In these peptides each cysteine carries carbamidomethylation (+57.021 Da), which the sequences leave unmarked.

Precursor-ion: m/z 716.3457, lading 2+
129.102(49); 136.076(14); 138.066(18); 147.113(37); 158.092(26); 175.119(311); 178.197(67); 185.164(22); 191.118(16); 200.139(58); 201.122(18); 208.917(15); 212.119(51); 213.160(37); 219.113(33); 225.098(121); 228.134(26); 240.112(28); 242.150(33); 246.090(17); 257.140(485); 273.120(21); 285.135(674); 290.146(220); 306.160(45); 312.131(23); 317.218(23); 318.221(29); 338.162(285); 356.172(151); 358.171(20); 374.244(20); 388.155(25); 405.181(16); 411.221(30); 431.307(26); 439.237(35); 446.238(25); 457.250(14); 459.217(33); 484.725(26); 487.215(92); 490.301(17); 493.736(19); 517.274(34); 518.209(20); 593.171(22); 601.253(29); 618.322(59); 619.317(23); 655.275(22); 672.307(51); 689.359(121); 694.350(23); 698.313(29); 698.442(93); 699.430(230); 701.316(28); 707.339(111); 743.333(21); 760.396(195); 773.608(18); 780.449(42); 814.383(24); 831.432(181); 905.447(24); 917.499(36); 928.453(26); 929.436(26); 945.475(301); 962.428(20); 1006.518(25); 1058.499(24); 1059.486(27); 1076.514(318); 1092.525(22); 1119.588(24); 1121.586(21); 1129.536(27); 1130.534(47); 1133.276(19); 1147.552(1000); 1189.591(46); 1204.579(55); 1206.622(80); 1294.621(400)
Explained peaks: 175.119 -> y1 +R; 446.238 -> y4 +AAE; 517.274 -> y5 +A; 618.322 -> y6 +T; 689.359 -> y7 +A; 760.396 -> y8 +A; 831.432 -> y9 +A; 945.475 -> y10 +N; 1076.514 -> y11 +M; 1147.552 -> y12 +A; 1294.621 -> y13 +F; 285.135 -> b2 +HF; 356.172 -> b3 +A; 487.215 -> b4 +M; 601.253 -> b5 +N; 743.333 -> b7 +AA; 493.736 -> b10++ +ATA; 158.092 -> y1-NH3; 358.171 -> y3-NH3; 928.453 -> y10-NH3; 1058.499 -> y11-H2O; 1059.486 -> y11-NH3; 1129.536 -> y12-H2O; 1130.534 -> y12-NH3; 338.162 -> b3-H2O; 655.275 -> b6-NH3; 484.725 -> b10-H2O++; 257.140 -> a2; 459.217 -> a4; 707.339 -> p-H2O++; 191.118 -> internal FA-CO; 219.113 -> internal FA; 246.090 -> internal MN
Call: HFAMNAAATAAAER
Est. probability: 99%
Also possible: n/a
Formula: C60H94N20O19S | Calculated mass: 1430.6725 Da | Share of listed intensity explained: 71% | From protein: Angiomotin-like protein 1 (AMOTL1, Q8IY63) | Residues: 699-712 | Organism: Homo sapiens | Observed mass: 1430.677 Da | Order not fixed by the main ion series: A11-E13

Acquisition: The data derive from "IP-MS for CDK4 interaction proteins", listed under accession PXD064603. The sample is from Homo sapiens. Protein digestion was performed with trypsin. Acquired on Orbitrap Fusion Lumos with HCD.